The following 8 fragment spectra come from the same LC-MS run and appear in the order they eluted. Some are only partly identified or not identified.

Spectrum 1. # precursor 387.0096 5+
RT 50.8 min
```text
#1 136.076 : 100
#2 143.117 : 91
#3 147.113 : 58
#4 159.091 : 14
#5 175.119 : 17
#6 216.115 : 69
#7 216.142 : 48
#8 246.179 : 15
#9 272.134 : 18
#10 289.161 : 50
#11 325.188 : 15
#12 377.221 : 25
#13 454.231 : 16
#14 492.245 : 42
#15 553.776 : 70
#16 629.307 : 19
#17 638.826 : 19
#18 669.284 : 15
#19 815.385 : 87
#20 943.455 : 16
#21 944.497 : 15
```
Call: LKVNEAGIYKWHDMVK
Est. probability: 99%
Other possibilities: none found
Calculated monoisotopic mass: 1930.0135 Da
What each peak is:
136.076: Imm-Y
815.385: y6
553.776: y8(2+)
147.113: y1
492.245: y4
377.221: y3
629.307: y5
638.826: y10(2+)
246.179: y2
159.091: Imm-W

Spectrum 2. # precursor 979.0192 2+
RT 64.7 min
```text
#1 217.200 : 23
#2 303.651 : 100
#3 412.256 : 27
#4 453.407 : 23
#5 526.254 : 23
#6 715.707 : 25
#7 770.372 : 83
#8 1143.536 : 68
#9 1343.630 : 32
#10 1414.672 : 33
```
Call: KTVTLATVGTTNPFSYEK
Est. probability: 90%
Other possibilities: none found
Calculated monoisotopic mass: 1956.0204 Da
What each peak is:
770.372: y6
1143.536: y10
1414.672: y13
1343.630: y12
412.256: b4-H2O
526.254: y4

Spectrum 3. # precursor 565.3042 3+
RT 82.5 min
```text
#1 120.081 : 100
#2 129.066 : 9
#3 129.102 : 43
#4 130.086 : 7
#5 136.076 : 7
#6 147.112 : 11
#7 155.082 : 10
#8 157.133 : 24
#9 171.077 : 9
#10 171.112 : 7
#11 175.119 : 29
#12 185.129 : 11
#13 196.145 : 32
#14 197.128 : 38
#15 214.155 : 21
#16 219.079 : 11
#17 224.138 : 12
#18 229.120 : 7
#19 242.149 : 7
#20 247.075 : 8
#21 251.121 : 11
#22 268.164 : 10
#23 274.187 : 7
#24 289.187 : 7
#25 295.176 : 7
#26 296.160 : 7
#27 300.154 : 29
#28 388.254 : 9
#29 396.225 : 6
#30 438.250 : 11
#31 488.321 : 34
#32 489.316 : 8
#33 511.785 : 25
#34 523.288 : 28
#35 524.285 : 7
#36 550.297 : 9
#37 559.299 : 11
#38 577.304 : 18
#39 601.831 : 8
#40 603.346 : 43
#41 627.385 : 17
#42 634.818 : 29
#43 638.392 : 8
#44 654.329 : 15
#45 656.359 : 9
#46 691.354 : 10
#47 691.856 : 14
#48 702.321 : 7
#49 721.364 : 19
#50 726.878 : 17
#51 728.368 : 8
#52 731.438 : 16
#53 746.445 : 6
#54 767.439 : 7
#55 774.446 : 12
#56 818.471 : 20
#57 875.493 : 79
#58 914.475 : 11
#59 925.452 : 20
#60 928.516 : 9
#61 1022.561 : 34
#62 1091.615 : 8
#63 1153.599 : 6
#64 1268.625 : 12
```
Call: QLALDMFGSKDSIIR
Est. probability: 99%
Other possibilities: none found
Calculated monoisotopic mass: 1692.8869 Da
What each peak is:
120.081: Imm-F
875.493: y8
603.346: y5
1022.561: y9
488.321: y4
634.818: y11(2+)
300.154: int ALD
175.119: y1
523.288: b5-H2O
511.785: y9(2+)
157.133: int LA-CO
214.155: a2
818.471: y7
577.304: y10(2+)
726.878: y13(2+)
731.438: y6
654.329: b6-H2O
691.856: y12(2+) 13C
224.138: b2-H2O
1268.625: y11
185.129: int LA
438.250: y8(2+)
559.299: parent-H2O(3+)
219.079: int DM-CO
691.354: y12(2+)
247.075: int DM
229.120: int LD
296.160: b3-NH3
242.149: b2
295.176: b3-H2O
1153.599: y10
Further peaks fit a co-eluting peptide: KINSAIFPGLQGGPLEHIVAAK (4+), giving y1 147.112, y3 289.187, y4 388.254, b6 627.385, y7 767.439, b7 774.446, y11 1091.615

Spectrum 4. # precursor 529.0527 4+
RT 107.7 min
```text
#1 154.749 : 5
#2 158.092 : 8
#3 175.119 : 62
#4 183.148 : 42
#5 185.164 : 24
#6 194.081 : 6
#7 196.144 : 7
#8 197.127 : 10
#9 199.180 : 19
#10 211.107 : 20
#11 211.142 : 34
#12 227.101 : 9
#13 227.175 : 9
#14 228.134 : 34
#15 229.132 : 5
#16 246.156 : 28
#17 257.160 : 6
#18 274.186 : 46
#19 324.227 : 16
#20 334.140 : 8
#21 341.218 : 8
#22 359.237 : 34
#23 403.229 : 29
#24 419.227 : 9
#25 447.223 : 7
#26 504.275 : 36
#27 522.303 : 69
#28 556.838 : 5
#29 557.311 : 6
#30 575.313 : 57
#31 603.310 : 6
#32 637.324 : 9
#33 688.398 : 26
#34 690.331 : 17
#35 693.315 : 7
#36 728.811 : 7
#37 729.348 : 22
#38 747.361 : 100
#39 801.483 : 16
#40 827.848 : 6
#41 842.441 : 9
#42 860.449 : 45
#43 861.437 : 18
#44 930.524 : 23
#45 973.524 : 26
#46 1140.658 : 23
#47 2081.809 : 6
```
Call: LKFEGLIEPIILGDATEVR
Est. probability: 99%
Other possibilities: none found
Calculated monoisotopic mass: 2112.1831 Da
What each peak is:
747.361: y7
175.119: y1
575.313: b5
274.186: y2
860.449: y8
183.148: int PI-CO
504.275: y4
211.142: int PI
403.229: y3
688.398: b6
973.524: y9
930.524: b8
1140.658: b10
729.348: y7-H2O
199.180: int LI-CO
690.331: y6
801.483: b7
324.227: int PII
842.441: y8-H2O
227.101: int EP
227.175: int LI
158.092: y1-NH3
334.140: int FEG
447.223: int FEGL
257.160: y2-NH3
557.311: b5-H2O

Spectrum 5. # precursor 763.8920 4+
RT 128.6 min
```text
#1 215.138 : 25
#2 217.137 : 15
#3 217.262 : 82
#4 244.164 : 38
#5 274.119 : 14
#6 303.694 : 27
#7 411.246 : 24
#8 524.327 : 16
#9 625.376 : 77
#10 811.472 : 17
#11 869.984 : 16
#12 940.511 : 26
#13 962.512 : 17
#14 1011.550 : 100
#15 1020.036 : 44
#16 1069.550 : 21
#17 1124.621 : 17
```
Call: VVIC(cam)GGGDSAVDWANALDKIAESVTLVHR
Est. probability: 90%
Other possibilities: none found
Calculated monoisotopic mass: 3051.5448 Da
What each peak is:
1011.550: y9
625.376: y5
940.511: y8
215.138: int TL
411.246: y3
811.472: y7
1124.621: y10
524.327: y4
274.119: int IC(cam)

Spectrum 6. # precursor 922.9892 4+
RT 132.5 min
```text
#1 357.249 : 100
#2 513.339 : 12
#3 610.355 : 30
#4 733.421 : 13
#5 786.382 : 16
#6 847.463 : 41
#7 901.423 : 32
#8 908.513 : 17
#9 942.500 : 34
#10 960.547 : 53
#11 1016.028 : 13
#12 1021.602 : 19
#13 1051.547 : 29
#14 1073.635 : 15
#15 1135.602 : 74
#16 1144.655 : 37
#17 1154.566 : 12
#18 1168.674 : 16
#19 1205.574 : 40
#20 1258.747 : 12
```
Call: LANPGKEVVLFVGDGGFQMTNQELAILNGYGVPIK
Est. probability: 90%
Other possibilities: none found
Calculated monoisotopic mass: 3687.9335 Da
What each peak is:
357.249: y3
960.547: y9
847.463: y8
1144.655: y11
610.355: int PGKEVV
1021.602: b10
908.513: b9
1168.674: b11
1073.635: y10
733.421: y7
513.339: y5

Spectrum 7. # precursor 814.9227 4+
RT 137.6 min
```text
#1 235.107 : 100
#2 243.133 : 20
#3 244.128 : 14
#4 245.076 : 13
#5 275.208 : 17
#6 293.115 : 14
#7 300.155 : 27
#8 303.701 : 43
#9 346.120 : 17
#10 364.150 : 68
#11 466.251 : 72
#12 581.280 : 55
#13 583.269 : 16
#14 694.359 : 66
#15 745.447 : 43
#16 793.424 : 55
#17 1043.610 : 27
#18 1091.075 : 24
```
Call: AYEIAATDEIIDNYFKDIQNLAVEEIKK
Est. probability: 60%
Other possibilities: none found
What each peak is:
235.107: b2
364.150: b3
745.447: y6
1043.610: y9
300.155: int AVE
275.208: y2
244.128: int AAT

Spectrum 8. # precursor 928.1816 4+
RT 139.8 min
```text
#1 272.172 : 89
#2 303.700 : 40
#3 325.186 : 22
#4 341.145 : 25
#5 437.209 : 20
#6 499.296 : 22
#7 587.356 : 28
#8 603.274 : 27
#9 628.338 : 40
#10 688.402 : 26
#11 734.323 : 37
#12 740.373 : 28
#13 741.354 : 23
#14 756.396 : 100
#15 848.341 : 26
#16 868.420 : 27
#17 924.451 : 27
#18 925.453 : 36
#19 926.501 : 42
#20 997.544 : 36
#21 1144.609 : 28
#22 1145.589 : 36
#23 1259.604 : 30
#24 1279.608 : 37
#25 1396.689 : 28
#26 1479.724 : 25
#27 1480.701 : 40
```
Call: VPQDYMNSNQFDEYLIQVEHDFAGLQEQVPR
Est. probability: 90%
Other possibilities: none found
Calculated monoisotopic mass: 3708.7155 Da
What each peak is:
756.396: y6
272.172: y2
926.501: y8
628.338: y5
997.544: y9
1396.689: y12
1144.609: y10
868.420: y15-NH3(2+)
603.274: b5
341.145: int PQD
325.186: b3
499.296: y4

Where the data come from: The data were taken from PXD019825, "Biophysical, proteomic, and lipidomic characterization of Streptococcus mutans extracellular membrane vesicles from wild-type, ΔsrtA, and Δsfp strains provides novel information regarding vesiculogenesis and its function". This one is from Streptococcus mutans serotype C. Recorded for this sample: material: cytoplasmic membrane; medium: Terleckyj defined medium; genotype: srtA deletion. The protease here was trypsin. Acquired on Q Exactive HF.